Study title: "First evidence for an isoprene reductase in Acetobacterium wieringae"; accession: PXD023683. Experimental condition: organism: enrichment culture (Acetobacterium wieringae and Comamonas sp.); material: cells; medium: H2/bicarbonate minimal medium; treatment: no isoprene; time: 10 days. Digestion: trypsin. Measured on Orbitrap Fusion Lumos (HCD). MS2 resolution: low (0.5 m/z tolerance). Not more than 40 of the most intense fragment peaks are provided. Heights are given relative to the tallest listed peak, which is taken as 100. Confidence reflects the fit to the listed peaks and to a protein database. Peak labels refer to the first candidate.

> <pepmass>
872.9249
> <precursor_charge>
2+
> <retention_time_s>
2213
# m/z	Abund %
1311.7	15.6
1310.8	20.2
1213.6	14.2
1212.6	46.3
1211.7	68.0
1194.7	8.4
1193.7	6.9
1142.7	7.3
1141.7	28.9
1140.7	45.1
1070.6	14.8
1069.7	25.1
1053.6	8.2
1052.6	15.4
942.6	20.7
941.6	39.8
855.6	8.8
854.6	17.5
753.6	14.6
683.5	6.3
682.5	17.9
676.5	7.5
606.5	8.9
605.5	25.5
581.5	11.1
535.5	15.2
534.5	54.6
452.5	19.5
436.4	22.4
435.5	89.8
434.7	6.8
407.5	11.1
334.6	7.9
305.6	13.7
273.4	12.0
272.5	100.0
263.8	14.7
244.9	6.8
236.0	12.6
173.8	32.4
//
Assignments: y4 (452.5); y5 +E (581.5); y6 +T (682.5); y7 +A (753.6); y8 +T (854.6); y9 +S (941.6); y10 +Q (1069.7); y11 +A (1140.7); y12 +A (1211.7); y13 +V (1310.8); b3 +[Carbamyl]-EVY (435.5); b4 +V (534.5); b5 +A (605.5); b6 +A (676.5); y10-NH3 (1052.6); y12-H2O (1193.7); y12-NH3 (1194.7); a3 (407.5); b3 iso1 (436.4); y6 iso1 (683.5); y8 iso1 (855.6); y9 iso1 (942.6); y10-NH3 iso1 (1053.6); y10 iso1 (1070.6); y11 iso1 (1141.7); y12 iso1 (1212.6); y13 iso1 (1311.7)
Proposed peptide: [Carbamyl]-EVYVAAQSTATEFSAK
Conf.: good
Could also be: none in contention
PTMs: carbamylation on the N-terminus | Elemental formula: C76H117N19O28 | Calculated monoisotopic mass: 1743.8315 Da | Precursor error: +2.1 ppm | Neutral mass: 1743.835 Da